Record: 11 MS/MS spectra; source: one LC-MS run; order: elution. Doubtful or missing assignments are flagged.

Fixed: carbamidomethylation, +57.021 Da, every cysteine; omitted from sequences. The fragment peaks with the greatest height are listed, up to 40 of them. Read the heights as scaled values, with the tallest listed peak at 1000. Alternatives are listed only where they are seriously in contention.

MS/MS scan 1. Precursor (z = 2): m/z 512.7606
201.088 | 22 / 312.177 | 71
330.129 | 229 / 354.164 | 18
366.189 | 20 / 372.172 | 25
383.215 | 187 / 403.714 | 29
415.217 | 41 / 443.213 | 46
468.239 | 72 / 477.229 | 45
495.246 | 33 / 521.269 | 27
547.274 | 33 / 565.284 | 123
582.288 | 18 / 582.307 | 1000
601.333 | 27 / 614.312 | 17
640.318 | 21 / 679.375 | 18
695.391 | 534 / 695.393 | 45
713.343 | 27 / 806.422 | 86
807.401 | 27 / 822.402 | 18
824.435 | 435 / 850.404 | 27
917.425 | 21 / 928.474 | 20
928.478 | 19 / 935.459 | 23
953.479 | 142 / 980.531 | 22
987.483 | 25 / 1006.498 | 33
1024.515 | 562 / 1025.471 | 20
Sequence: AEEIAQAHR
Estimated probability: 0.99
Modifications: none
Precursor mass error: -3.0 ppm
Matched intensity: 76%
Protein: Uridylate kinase (pyrH, B2UKM0)
Location: 39-47
Observed mass: 1023.507 Da
Matched peaks:
201.088 | 22 (b2) / 312.177 | 71 (y2)
330.129 | 229 (b3) / 354.164 | 18 (n/a)
366.189 | 20 (y3-NH3) / 372.172 | 25 (n/a)
383.215 | 187 (y3) / 403.714 | 29 (y7-H2O²⁺)
415.217 | 41 (a4) / 443.213 | 46 (b4)
468.239 | 72 (y8-H2O²⁺) / 477.229 | 45 (n/a)
495.246 | 33 (n/a) / 521.269 | 27 (n/a)
547.274 | 33 (n/a) / 565.284 | 123 (y5-NH3)
582.288 | 18 (n/a) / 582.307 | 1000 (y5)
601.333 | 27 (n/a) / 614.312 | 17 (n/a)
640.318 | 21 (n/a) / 679.375 | 18 (n/a)
695.391 | 534 (n/a) / 695.393 | 45 (y6)
713.343 | 27 (b7) / 806.422 | 86 (y7-H2O)
807.401 | 27 (y7-NH3) / 822.402 | 18 (n/a)
824.435 | 435 (y7) / 850.404 | 27 (b8)
917.425 | 21 (n/a) / 928.474 | 20 (n/a)
928.478 | 19 (n/a) / 935.459 | 23 (y8-H2O)
953.479 | 142 (y8) / 980.531 | 22 (n/a)
987.483 | 25 (n/a) / 1006.498 | 33 (n/a)
1024.515 | 562 (prec) / 1025.471 | 20 (n/a)

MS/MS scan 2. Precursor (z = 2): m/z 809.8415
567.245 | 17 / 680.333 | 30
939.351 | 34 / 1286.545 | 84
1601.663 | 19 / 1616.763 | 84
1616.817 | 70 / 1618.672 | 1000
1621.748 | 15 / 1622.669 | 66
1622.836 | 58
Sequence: SGSTPHLPACSCCGK
Estimated probability: 0.60
Observed mass: 1617.668 Da
Matched peaks:
567.245 | 17 (b6) / 680.333 | 30 (b7)
939.351 | 34 (y8) / 1286.545 | 84 (y11)
1601.663 | 19 (n/a) / 1616.763 | 84 (n/a)
1616.817 | 70 (n/a) / 1618.672 | 1000 (prec)
1621.748 | 15 (n/a) / 1622.669 | 66 (n/a)
1622.836 | 58 (n/a)

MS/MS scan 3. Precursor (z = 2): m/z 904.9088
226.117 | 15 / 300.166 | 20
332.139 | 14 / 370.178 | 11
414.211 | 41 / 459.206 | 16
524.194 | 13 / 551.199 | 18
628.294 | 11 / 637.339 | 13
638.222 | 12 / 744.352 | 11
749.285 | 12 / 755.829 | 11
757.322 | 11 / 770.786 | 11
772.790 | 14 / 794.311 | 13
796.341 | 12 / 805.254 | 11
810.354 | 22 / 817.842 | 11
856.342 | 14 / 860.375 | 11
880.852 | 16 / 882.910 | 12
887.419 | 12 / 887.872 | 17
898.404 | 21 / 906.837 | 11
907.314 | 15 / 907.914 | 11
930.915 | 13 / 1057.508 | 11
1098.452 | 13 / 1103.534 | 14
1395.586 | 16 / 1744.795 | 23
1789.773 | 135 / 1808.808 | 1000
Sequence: no confident match
Observed mass: 1807.803 Da

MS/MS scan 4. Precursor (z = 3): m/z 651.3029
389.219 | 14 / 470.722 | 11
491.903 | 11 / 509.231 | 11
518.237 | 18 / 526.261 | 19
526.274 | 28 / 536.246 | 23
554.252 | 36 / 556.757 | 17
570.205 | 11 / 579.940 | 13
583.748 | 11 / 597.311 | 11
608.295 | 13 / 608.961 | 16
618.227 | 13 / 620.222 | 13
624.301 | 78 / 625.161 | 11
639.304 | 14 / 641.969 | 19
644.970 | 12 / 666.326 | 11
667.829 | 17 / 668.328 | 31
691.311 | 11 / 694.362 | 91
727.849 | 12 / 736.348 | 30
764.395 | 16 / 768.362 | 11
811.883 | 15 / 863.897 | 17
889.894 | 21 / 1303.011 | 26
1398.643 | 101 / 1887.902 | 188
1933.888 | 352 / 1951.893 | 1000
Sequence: ESLSHPIEW[Dioxidation]M[Oxidation]PAHVDR
Estimated probability: 0.85
Modifications: dioxidation on W9 and oxidation on M10
Precursor mass error: -1.3 ppm
Matched intensity: 59%
Protein: beta-galactosidase (Amuc_0824, B2UQC2)
Location: 490-505
Observed mass: 1950.887 Da
Matched peaks:
389.219 | 14 (y3) / 470.722 | 11 (n/a)
491.903 | 11 (n/a) / 509.231 | 11 (n/a)
518.237 | 18 (n/a) / 526.261 | 19 (a5)
526.274 | 28 (y4) / 536.246 | 23 (b5-H2O)
554.252 | 36 (b5) / 556.757 | 17 (n/a)
570.205 | 11 (n/a) / 579.940 | 13 (n/a)
583.748 | 11 (n/a) / 597.311 | 11 (y5)
608.295 | 13 (y15³⁺) / 608.961 | 16 (n/a)
618.227 | 13 (n/a) / 620.222 | 13 (n/a)
624.301 | 78 (n/a) / 625.161 | 11 (n/a)
639.304 | 14 (n/a) / 641.969 | 19 (n/a)
644.970 | 12 (n/a) / 666.326 | 11 (n/a)
667.829 | 17 (n/a) / 668.328 | 31 (n/a)
691.311 | 11 (y11-NH3²⁺) / 694.362 | 91 (y6)
727.849 | 12 (n/a) / 736.348 | 30 (n/a)
764.395 | 16 (b7) / 768.362 | 11 (y12²⁺)
811.883 | 15 (y13²⁺) / 863.897 | 17 (n/a)
889.894 | 21 (n/a) / 1303.011 | 26 (n/a)
1398.643 | 101 (y11) / 1887.902 | 188 (n/a)
1933.888 | 352 (n/a) / 1951.893 | 1000 (prec)

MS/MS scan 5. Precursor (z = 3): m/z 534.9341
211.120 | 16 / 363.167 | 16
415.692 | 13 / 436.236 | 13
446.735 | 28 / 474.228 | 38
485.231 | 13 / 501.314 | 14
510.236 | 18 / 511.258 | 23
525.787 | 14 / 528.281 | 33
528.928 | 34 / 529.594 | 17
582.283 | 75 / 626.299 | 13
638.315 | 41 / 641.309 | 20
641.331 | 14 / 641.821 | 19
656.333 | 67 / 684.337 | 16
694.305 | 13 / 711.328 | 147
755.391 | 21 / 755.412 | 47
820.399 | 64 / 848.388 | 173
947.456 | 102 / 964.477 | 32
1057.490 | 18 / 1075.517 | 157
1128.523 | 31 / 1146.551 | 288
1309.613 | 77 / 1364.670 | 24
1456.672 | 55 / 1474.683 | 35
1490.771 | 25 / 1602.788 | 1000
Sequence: no confident match
Observed mass: 1601.780 Da

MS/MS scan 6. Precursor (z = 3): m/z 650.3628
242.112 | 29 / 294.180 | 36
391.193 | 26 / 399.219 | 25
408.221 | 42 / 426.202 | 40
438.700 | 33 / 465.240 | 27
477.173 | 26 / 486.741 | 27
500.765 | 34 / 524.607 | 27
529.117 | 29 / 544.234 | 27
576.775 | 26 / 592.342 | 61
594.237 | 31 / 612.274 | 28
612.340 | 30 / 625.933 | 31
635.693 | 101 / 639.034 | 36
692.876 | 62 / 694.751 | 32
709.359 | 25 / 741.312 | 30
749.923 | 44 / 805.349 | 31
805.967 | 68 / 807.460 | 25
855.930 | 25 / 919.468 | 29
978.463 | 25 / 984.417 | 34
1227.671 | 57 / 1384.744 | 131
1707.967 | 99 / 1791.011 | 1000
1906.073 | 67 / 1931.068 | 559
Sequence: GT[Dehydrated]TPIIGVTKPSQVQDAVR
Estimated probability: 0.15
Other candidates: GTT[Dehydrated]PIIGVTKPSQVQDAVR 0.15
The doubt is over which residue is modified.
Observed mass: 1948.067 Da
Matched peaks (first sequence):
242.112 | 29 (b3) / 294.180 | 36 (n/a)
391.193 | 26 (n/a) / 399.219 | 25 (y7-H2O²⁺)
408.221 | 42 (y7²⁺) / 426.202 | 40 (n/a)
438.700 | 33 (n/a) / 465.240 | 27 (n/a)
477.173 | 26 (n/a) / 486.741 | 27 (n/a)
500.765 | 34 (n/a) / 524.607 | 27 (n/a)
529.117 | 29 (n/a) / 544.234 | 27 (n/a)
576.775 | 26 (n/a) / 592.342 | 61 (n/a)
594.237 | 31 (n/a) / 612.274 | 28 (n/a)
612.340 | 30 (n/a) / 625.933 | 31 (n/a)
635.693 | 101 (n/a) / 639.034 | 36 (n/a)
692.876 | 62 (y13²⁺) / 694.751 | 32 (n/a)
709.359 | 25 (n/a) / 741.312 | 30 (n/a)
749.923 | 44 (n/a) / 805.349 | 31 (n/a)
805.967 | 68 (y15²⁺) / 807.460 | 25 (n/a)
855.930 | 25 (n/a) / 919.468 | 29 (n/a)
978.463 | 25 (n/a) / 984.417 | 34 (n/a)
1227.671 | 57 (n/a) / 1384.744 | 131 (y13)
1707.967 | 99 (y16) / 1791.011 | 1000 (y17-H2O)
1906.073 | 67 (n/a) / 1931.068 | 559 (n/a)

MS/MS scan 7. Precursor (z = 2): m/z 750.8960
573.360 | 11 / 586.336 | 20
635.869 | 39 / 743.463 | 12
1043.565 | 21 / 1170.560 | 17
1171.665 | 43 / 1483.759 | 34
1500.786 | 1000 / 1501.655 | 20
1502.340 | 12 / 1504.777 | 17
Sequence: DDVKDNAAVEIAIK
Estimated probability: 0.90
Modifications: none
Precursor mass error: -3.8 ppm
Matched intensity: 93%
Protein: Uncharacterized protein (Amuc_1213, B2URF3)
Location: 46-59
Observed mass: 1499.777 Da
Matched peaks:
573.360 | 11 (y5) / 586.336 | 20 (y11²⁺)
635.869 | 39 (y12²⁺) / 743.463 | 12 (y7)
1043.565 | 21 (y10) / 1170.560 | 17 (b11)
1171.665 | 43 (y11) / 1483.759 | 34 (n/a)
1500.786 | 1000 (prec) / 1501.655 | 20 (n/a)
1502.340 | 12 (n/a) / 1504.777 | 17 (n/a)

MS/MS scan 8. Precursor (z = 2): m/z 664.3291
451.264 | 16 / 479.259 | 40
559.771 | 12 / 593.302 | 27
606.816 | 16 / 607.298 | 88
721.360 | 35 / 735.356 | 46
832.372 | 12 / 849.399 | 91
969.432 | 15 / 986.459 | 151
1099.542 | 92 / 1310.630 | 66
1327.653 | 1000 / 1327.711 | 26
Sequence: DILHNQPFMGR
Estimated probability: 0.99
Modifications: none
Precursor mass error: -5.0 ppm
Matched intensity: 94%
Protein: RNP-1 like RNA-binding protein (Amuc_0967, B2UQR4)
Location: 158-168
Observed mass: 1326.644 Da
Matched peaks:
451.264 | 16 (a4) / 479.259 | 40 (b4)
559.771 | 12 (n/a) / 593.302 | 27 (b5)
606.816 | 16 (y10²⁺) / 607.298 | 88 (y5)
721.360 | 35 (b6) / 735.356 | 46 (y6)
832.372 | 12 (y7-NH3) / 849.399 | 91 (y7)
969.432 | 15 (y8-NH3) / 986.459 | 151 (y8)
1099.542 | 92 (y9) / 1310.630 | 66 (n/a)
1327.653 | 1000 (prec) / 1327.711 | 26 (n/a)

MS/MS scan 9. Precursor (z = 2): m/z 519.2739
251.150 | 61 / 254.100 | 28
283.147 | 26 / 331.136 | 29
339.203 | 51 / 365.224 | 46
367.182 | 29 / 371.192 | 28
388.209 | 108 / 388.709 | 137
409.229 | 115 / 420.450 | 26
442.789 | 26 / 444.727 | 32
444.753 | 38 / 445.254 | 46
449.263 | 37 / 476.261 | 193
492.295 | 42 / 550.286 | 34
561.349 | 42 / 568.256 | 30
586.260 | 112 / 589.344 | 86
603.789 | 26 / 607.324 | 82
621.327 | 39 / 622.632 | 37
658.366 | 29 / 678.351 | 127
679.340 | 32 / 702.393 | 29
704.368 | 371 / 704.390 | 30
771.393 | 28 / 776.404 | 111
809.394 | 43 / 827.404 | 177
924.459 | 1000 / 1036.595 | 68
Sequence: IPGALHLDAM
Estimated probability: 0.99
Modifications: none
Precursor mass error: -4.1 ppm
Matched intensity: 54%
Protein: Dihydroxy-acid dehydratase (ilvD, B2UR52)
Location: 332-341
Observed mass: 1036.533 Da
Matched peaks:
251.150 | 61 (internal LH) / 254.100 | 28 (n/a)
283.147 | 26 (n/a) / 331.136 | 29 (n/a)
339.203 | 51 (b4) / 365.224 | 46 (n/a)
367.182 | 29 (n/a) / 371.192 | 28 (n/a)
388.209 | 108 (n/a) / 388.709 | 137 (n/a)
409.229 | 115 (b8²⁺) / 420.450 | 26 (n/a)
442.789 | 26 (n/a) / 444.727 | 32 (n/a)
444.753 | 38 (b9²⁺) / 445.254 | 46 (n/a)
449.263 | 37 (n/a) / 476.261 | 193 (internal PGALH)
492.295 | 42 (n/a) / 550.286 | 34 (n/a)
561.349 | 42 (a6) / 568.256 | 30 (y5-H2O)
586.260 | 112 (y5) / 589.344 | 86 (b6)
603.789 | 26 (n/a) / 607.324 | 82 (n/a)
621.327 | 39 (n/a) / 622.632 | 37 (n/a)
658.366 | 29 (n/a) / 678.351 | 127 (n/a)
679.340 | 32 (n/a) / 702.393 | 29 (n/a)
704.368 | 371 (n/a) / 704.390 | 30 (n/a)
771.393 | 28 (n/a) / 776.404 | 111 (n/a)
809.394 | 43 (y8-H2O) / 827.404 | 177 (y8)
924.459 | 1000 (y9) / 1036.595 | 68 (n/a)

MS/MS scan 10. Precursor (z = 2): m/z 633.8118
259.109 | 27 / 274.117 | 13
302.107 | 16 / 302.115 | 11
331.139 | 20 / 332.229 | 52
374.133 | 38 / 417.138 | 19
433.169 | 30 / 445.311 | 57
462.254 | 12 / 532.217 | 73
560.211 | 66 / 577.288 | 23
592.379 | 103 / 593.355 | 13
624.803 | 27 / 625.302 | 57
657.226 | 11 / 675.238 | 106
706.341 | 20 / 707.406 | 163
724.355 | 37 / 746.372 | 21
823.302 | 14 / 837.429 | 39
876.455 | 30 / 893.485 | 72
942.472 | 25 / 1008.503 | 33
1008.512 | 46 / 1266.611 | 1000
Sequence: [Glu->pyro-Glu]-EFDWDFIGKK
Estimated probability: 0.75
Observed mass: 1265.609 Da
Matched peaks:
259.109 | 27 (b2) / 274.117 | 13 (n/a)
302.107 | 16 (n/a) / 302.115 | 11 (n/a)
331.139 | 20 (n/a) / 332.229 | 52 (y3)
374.133 | 38 (b3) / 417.138 | 19 (internal DWD)
433.169 | 30 (n/a) / 445.311 | 57 (y4)
462.254 | 12 (n/a) / 532.217 | 73 (a4)
560.211 | 66 (b4) / 577.288 | 23 (n/a)
592.379 | 103 (y5) / 593.355 | 13 (n/a)
624.803 | 27 (prec-H2O²⁺) / 625.302 | 57 (n/a)
657.226 | 11 (b5-H2O) / 675.238 | 106 (b5)
706.341 | 20 (n/a) / 707.406 | 163 (y6)
724.355 | 37 (n/a) / 746.372 | 21 (n/a)
823.302 | 14 (n/a) / 837.429 | 39 (n/a)
876.455 | 30 (y7-NH3) / 893.485 | 72 (y7)
942.472 | 25 (n/a) / 1008.503 | 33 (n/a)
1008.512 | 46 (y8) / 1266.611 | 1000 (prec)

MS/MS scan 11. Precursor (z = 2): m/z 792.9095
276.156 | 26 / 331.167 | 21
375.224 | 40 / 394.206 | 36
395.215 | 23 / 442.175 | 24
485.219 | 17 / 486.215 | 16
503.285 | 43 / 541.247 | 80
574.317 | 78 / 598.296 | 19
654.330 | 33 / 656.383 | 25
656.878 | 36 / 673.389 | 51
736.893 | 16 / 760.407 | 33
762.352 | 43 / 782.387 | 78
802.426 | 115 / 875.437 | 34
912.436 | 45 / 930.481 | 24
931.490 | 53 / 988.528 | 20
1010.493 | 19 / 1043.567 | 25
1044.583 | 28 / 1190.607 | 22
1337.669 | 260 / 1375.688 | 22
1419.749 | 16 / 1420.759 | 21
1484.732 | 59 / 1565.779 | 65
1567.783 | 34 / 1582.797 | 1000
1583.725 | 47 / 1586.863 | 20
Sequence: VFFM[Oxidation]LQEVAQVEK selected as M+1
Estimated probability: 0.99
Modifications: oxidation on M4
Matched intensity: 41%
Protein: Trigger factor (tig, B2UQZ3)
Location: 361-373
Observed mass: 1583.804 Da (M+1 peak)
Matched peaks:
276.156 | 26 (y2) / 331.167 | 21 (n/a)
375.224 | 40 (y3) / 394.206 | 36 (b3)
395.215 | 23 (n/a) / 442.175 | 24 (internal FFM[Oxidation])
485.219 | 17 (n/a) / 486.215 | 16 (n/a)
503.285 | 43 (y4) / 541.247 | 80 (b4)
574.317 | 78 (y5) / 598.296 | 19 (n/a)
654.330 | 33 (b5) / 656.383 | 25 (n/a)
656.878 | 36 (n/a) / 673.389 | 51 (y6)
736.893 | 16 (n/a) / 760.407 | 33 (prec-CH4SO²⁺)
762.352 | 43 (n/a) / 782.387 | 78 (b6)
802.426 | 115 (y7) / 875.437 | 34 (n/a)
912.436 | 45 (n/a) / 930.481 | 24 (y8)
931.490 | 53 (y8+i) / 988.528 | 20 (n/a)
1010.493 | 19 (b8) / 1043.567 | 25 (y9)
1044.583 | 28 (n/a) / 1190.607 | 22 (y10)
1337.669 | 260 (y11) / 1375.688 | 22 (n/a)
1419.749 | 16 (n/a) / 1420.759 | 21 (n/a)
1484.732 | 59 (y12) / 1565.779 | 65 (n/a)
1567.783 | 34 (n/a) / 1582.797 | 1000 (n/a)
1583.725 | 47 (n/a) / 1586.863 | 20 (n/a)

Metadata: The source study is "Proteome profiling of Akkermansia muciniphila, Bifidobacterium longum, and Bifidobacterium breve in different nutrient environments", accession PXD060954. Organism(s): Akkermansia muciniphila ATCC BAA-835. Sample details: strain: ATCC BAA-835; treatment: monoculture; medium: BHI base medium; material: cell pellet; time: 24 h. The enzyme used for digestion was trypsin. For these measurements the instrument was timsTOF Pro.